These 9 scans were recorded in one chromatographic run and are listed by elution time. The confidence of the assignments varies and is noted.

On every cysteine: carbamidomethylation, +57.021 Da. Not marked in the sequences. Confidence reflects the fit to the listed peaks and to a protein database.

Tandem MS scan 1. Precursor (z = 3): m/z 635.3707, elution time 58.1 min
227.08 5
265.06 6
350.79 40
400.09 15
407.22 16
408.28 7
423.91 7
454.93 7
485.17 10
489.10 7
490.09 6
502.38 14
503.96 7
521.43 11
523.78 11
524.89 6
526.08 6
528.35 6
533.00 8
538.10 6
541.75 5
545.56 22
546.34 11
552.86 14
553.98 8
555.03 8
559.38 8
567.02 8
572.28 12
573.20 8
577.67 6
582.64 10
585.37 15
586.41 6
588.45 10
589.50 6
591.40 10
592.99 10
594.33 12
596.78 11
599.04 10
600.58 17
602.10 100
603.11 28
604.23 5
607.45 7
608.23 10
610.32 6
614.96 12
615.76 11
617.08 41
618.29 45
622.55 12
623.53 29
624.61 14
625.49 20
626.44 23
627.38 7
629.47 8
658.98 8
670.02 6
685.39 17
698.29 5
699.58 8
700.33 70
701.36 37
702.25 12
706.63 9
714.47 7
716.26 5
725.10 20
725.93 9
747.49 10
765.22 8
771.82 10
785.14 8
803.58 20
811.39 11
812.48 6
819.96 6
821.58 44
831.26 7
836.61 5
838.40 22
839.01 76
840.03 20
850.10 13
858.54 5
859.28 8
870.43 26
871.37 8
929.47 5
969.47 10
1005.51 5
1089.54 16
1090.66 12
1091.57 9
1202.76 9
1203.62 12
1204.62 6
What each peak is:
489.10	y4
700.33	y6
350.79	y6++
407.22	y7++
969.47	y9
485.17	y9++
582.64	y11++
618.29	y12++
725.10	y14++
838.40	y17++
227.08	b2
1089.54	b12
545.56	b12++
1202.76	b13
602.10	b13++
592.99	b13-H2O++
701.36	y6 M+1
1090.66	b12 M+1
Best hit: LLAGVTIAHGGVIPNINSR isolated at M+2
Confidence: 98%
Mods: none; Bonds covered: 8 of 18

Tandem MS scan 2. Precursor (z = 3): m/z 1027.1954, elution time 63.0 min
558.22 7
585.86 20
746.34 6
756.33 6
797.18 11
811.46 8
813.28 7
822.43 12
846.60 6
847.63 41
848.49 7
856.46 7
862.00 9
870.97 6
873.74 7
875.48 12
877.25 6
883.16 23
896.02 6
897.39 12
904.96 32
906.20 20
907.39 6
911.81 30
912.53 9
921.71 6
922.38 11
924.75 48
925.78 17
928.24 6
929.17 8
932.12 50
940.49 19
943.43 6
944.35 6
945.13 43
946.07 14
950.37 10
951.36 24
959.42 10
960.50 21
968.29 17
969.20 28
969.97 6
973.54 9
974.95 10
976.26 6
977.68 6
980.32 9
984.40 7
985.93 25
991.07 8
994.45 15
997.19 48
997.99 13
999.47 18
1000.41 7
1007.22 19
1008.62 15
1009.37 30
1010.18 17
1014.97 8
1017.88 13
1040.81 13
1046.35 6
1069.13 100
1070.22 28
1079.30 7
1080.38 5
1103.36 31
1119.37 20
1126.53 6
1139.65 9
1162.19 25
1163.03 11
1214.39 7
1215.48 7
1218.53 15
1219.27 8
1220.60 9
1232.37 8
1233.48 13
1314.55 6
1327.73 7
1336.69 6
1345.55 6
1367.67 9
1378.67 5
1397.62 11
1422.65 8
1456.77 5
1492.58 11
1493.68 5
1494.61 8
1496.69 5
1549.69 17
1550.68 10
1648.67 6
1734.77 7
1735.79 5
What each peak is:
585.86	y13++
847.63	y20++
883.16	y21++
911.81	y22++
997.19	y25++
1040.81	y26++
1069.13	y27++
1162.19	y29++
1218.53	y30++
756.33	b7
999.47	b10
1314.55	b15
1103.36	b27++
856.46	y9-H2O
1367.67	b16-H2O
1000.41	b10 M+1
Best hit: SVDDLILSVGSGGGGAPAAAAAAPAAGGAAAAEEKK isolated at M+1
Confidence: 90%
Mods: none; Bonds covered: 10 of 35

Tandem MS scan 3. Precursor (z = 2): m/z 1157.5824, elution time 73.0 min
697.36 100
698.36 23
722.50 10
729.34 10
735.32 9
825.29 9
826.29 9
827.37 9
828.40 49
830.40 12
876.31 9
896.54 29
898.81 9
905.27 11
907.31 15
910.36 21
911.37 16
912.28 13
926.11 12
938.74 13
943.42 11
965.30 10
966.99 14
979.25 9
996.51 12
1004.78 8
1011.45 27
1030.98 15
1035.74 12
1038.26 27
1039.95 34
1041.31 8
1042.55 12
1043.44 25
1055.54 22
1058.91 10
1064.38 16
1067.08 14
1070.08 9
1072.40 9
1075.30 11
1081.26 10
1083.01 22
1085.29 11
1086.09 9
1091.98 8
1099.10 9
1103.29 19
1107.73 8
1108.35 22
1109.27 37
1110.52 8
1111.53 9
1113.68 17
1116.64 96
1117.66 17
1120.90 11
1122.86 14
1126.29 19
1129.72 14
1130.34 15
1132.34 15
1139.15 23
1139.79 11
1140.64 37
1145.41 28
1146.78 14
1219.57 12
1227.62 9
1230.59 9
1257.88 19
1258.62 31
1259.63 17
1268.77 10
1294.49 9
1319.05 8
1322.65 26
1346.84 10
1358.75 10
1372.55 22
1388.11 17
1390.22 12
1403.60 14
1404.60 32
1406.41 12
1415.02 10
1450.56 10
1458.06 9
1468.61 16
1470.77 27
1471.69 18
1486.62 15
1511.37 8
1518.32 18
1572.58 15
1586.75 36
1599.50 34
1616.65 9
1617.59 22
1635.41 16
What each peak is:
697.36	y6
828.40	y7
1258.62	y11
1470.77	y13
1055.54	b10
1616.65	b15
825.29	b8-H2O
826.29	b8-NH3
698.36	y6 M+1
1259.63	y11 M+1
1471.69	y13 M+1
Best hit: ETSPQNSVVIIDMAMPSQPLR isolated at M+1
Confidence: 40%
Alternatives: ETSPQN(deam)SVVIIDMAMPSQPLR (15%); anything else (45%)

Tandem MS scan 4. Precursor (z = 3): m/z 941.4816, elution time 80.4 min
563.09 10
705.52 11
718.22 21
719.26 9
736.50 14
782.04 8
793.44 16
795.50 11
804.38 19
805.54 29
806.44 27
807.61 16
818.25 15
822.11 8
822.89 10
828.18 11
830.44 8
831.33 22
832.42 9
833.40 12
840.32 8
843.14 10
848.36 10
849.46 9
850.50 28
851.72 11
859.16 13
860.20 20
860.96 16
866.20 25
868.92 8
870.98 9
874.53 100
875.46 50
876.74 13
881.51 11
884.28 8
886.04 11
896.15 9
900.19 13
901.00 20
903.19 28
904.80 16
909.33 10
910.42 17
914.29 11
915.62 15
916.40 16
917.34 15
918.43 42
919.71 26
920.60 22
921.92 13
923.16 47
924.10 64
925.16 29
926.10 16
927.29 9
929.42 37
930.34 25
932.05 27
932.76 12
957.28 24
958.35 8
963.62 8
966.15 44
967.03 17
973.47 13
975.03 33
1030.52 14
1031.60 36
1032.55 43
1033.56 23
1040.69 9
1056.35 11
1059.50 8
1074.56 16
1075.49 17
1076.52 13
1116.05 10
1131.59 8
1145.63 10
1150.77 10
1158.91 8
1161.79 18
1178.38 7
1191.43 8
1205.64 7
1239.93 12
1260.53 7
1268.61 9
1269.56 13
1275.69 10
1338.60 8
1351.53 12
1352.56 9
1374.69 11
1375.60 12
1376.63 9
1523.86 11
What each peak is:
874.53	y8
973.47	y9
1074.56	y10
1161.79	y11
1275.69	y12
1374.69	y13
736.50	y14++
793.44	y15++
1351.53	b12
831.33	b15++
975.03	b18++
1338.60	b25++
1205.64	y23-H2O++
966.15	b18-H2O++
875.46	y8 M+1
1352.56	b12 M+1
Best hit: HCPNALVNMISNPVNSTVPIAAEVFK
Confidence: 90%
Mods: only the fixed ones; Bonds covered: 9 of 25

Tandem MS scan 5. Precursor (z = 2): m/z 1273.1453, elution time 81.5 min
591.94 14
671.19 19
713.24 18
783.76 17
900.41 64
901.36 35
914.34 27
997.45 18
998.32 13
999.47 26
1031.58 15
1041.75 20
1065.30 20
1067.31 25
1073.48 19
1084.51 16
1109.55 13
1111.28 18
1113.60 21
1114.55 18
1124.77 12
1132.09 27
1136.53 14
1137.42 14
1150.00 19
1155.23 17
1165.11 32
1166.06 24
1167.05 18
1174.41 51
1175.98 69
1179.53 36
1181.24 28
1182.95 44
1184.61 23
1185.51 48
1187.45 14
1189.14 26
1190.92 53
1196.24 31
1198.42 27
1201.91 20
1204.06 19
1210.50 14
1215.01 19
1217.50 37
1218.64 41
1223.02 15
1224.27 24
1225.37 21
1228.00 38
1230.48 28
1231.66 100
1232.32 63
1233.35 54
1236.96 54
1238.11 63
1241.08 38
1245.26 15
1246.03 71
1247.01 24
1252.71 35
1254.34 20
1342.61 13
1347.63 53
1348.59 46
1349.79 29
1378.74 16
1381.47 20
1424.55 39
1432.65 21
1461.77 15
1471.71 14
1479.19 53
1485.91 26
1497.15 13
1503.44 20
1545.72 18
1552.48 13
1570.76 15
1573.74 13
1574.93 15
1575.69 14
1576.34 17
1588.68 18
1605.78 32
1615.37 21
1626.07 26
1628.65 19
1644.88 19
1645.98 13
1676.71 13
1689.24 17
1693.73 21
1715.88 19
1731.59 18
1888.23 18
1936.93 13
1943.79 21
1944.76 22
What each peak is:
900.41	y8
999.47	y9
1113.60	y10
1184.61	y11
1347.63	y12
1573.74	y14
1888.23	y17
1109.55	y20++
1084.51	b10
1545.72	b14
1644.88	b15
1943.79	b18
1179.53	b11-H2O
1342.61	b12-H2O
901.36	y8 M+1
1114.55	y10 M+1
1348.59	y12 M+1
1574.93	y14 M+1
1645.98	b15 M+1
1944.76	b18 M+1
Best hit: NPDDNTQVSLIYANVSPDDILLK isolated at M+1
Confidence: 90%
Mods: none; Bonds covered: 10 of 22

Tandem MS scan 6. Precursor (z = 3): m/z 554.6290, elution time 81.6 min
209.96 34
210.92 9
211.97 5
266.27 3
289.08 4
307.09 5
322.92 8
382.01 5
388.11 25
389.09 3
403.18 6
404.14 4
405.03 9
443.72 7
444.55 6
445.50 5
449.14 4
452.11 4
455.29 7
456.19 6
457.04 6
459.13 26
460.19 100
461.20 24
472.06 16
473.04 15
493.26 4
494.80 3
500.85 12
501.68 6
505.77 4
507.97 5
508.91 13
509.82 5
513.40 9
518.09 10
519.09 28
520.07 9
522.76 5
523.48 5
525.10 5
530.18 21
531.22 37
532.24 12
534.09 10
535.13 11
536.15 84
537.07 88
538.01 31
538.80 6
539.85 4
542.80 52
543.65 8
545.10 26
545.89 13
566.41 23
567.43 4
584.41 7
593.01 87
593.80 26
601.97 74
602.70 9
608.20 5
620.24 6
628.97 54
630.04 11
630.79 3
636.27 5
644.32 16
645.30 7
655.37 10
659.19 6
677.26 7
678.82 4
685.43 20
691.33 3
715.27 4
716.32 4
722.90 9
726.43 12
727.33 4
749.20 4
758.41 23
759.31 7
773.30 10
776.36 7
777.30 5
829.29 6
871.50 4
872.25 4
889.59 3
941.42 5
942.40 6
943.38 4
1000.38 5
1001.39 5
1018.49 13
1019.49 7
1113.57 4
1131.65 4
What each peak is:
289.08	y3
403.18	y4
460.19	y5
531.22	y6
644.32	y7
773.30	y8
443.72	y9++
493.26	y10++
628.97	y13++
685.43	y14++
677.26	b6
776.36	b7
1018.49	b9
1131.65	b10
566.41	b10++
601.97	b11++
722.90	b14++
388.11	b3-H2O
459.13	b4-H2O
530.18	b5-H2O
500.85	b9-H2O++
593.01	b11-H2O++ or y12++
389.09	b3-H2O M+1
461.20	y5 M+1
532.24	y6 M+1
645.30	y7 M+1
1019.49	b9 M+1
Best hit: EYLAAEVLELAGNAAK
Confidence: 99%
Mods: none; Bonds covered: 11 of 15

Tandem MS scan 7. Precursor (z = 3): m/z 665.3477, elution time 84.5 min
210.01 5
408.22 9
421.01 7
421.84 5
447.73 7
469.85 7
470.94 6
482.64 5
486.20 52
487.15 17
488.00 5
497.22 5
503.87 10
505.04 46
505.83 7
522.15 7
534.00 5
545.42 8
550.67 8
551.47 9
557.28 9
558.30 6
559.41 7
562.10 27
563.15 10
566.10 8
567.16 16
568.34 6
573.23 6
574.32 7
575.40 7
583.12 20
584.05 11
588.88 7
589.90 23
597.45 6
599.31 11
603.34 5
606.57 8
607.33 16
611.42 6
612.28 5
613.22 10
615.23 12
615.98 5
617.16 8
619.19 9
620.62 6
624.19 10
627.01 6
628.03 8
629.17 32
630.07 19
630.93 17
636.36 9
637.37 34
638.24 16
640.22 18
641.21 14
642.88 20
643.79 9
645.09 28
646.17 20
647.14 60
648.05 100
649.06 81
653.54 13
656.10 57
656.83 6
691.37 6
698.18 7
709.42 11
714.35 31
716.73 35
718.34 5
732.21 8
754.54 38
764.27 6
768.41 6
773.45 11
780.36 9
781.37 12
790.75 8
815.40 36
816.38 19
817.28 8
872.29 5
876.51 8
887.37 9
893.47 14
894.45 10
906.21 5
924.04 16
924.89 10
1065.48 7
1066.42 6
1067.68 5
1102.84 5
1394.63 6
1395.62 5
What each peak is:
486.20	y4
599.31	y5
714.35	y6
815.40	y7
408.22	y7++
522.15	y9++
550.67	y10++
607.33	y11++
642.88	y12++
716.73	y13++
887.37	y16++
562.10	b5
709.42	b6
780.36	b7
893.47	b8
1065.48	b10
589.90	b11++
640.22	b12++
1394.63	b13
754.54	b14++
924.04	b17++
487.15	y4 M+1
563.15	b5 M+1
816.38	y7 M+1
894.45	b8 M+1
1395.62	b13 M+1
Best hit: GYNNIFAIGDITDIPEIK isolated at M+1
Confidence: 99%
Mods: none; Bonds covered: 12 of 17

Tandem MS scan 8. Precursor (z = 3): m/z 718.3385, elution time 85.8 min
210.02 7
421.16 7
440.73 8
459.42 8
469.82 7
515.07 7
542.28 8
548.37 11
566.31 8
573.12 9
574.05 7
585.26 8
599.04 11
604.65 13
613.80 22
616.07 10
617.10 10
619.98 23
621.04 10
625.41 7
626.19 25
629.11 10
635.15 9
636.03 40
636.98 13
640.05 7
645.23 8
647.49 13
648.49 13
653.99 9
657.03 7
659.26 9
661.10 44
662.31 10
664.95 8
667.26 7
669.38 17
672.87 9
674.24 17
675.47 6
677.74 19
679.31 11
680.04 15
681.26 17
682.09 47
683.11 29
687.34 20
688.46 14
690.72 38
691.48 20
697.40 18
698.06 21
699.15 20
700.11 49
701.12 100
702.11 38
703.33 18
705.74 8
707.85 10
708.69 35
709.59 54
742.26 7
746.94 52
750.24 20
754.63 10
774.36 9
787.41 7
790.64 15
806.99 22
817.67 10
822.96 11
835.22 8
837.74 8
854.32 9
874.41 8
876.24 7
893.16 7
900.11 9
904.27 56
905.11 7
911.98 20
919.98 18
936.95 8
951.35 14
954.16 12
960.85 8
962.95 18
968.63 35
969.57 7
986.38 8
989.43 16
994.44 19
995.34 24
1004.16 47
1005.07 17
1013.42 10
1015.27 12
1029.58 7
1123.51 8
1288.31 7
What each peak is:
661.10	y6
774.36	y7
750.24	b6
994.44	b8
626.19	b10++
690.72	b11++
746.94	b12++
790.64	b13++
904.27	b15++
968.63	b16++
1004.16	b17++
Best hit: YCGQLQMIQEQISNLEAQ
Confidence: 85%
Alternatives: anything else (15%)
Mods: only the fixed ones; Bonds covered: 9 of 17

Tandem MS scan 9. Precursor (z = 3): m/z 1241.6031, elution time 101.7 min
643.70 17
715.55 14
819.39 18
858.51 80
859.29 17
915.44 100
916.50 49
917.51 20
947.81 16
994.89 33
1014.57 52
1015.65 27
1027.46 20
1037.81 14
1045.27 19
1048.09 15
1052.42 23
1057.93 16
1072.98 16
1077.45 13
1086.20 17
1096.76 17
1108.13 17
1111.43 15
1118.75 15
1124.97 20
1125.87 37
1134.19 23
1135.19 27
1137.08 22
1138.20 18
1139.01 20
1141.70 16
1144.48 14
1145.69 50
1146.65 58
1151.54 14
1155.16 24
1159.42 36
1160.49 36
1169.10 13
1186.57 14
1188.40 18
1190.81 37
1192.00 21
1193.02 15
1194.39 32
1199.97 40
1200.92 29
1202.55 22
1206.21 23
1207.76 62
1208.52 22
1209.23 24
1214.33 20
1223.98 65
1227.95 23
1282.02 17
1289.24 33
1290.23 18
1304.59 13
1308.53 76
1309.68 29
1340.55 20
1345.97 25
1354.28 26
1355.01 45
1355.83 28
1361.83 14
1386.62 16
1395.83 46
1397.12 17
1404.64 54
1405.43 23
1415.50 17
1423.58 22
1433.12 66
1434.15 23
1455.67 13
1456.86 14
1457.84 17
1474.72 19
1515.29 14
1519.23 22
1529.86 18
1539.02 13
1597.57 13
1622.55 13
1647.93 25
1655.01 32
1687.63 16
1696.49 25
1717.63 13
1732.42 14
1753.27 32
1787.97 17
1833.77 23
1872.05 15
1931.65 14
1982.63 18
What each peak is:
858.51	y8
915.44	y9
1014.57	y10
1145.69	y11
1308.53	y12
1455.67	y13
1282.02	y23++
1395.83	y25++
1146.65	y31+++
1160.49	b11
1134.19	b21++
1207.76	b22++
1289.24	b23++
1355.01	b24++
1404.64	b25++
1433.12	b26++
1696.49	b31++
1753.27	b32++
1027.46	b10-H2O
1655.01	y30++ or y15
916.50	y9 M+1
1015.65	y10 M+1
1309.68	y12 M+1
1456.86	y13 M+1
Best hit: EGVQSFQGVLDGKYDDLSEQAFYMVGGIEEVIAK isolated at M+1
Confidence: 85%
Alternatives: anything else (15%)
Mods: none; Bonds covered: 11 of 33

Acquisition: The digesting enzyme was trypsin. Fragmentation used: CID. Fragment masses are of low resolution, good to about 0.5 m/z.